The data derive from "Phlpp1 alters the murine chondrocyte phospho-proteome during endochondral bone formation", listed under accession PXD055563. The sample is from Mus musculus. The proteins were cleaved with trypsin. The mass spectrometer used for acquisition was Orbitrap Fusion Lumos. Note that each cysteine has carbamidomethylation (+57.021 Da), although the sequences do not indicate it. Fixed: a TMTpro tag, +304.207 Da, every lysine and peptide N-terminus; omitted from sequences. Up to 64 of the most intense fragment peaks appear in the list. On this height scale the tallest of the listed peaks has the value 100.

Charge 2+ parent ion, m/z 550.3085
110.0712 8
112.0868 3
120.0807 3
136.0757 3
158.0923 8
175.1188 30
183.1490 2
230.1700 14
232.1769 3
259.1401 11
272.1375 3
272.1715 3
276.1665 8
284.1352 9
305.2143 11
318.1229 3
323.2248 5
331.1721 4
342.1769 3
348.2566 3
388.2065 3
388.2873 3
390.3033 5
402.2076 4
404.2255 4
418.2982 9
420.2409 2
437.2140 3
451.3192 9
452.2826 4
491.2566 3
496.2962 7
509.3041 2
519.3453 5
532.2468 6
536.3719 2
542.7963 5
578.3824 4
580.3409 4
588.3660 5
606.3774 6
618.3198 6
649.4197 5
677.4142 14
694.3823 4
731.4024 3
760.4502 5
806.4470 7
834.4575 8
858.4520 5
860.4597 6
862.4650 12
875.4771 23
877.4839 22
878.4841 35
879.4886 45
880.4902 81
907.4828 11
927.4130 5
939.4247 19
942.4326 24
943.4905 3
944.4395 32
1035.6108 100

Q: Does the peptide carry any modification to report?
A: Yes, record oxidation on M5.

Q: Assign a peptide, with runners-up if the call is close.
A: LTSAM[+15.9949]TR (high, 99%)

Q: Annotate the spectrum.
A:
175.1188 y1
276.1665 y2
418.2982 b1
519.3453 b2
606.3774 b3
677.4142 b4
158.0923 y1-NH3
259.1401 y2-NH3
618.3198 y6-CH4SO
588.3660 b3-H2O
760.4502 b5-CH4SO
806.4470 b5-H2O
907.4828 b6-H2O
390.3033 a1
578.3824 a3
649.4197 a4
112.0868 imm(R-NH3)
305.2143 whole tag

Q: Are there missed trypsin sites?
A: None were missed.

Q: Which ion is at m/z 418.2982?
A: The peak at m/z 418.2982 is assigned to b1, which represents the first residue (L), charge 1+.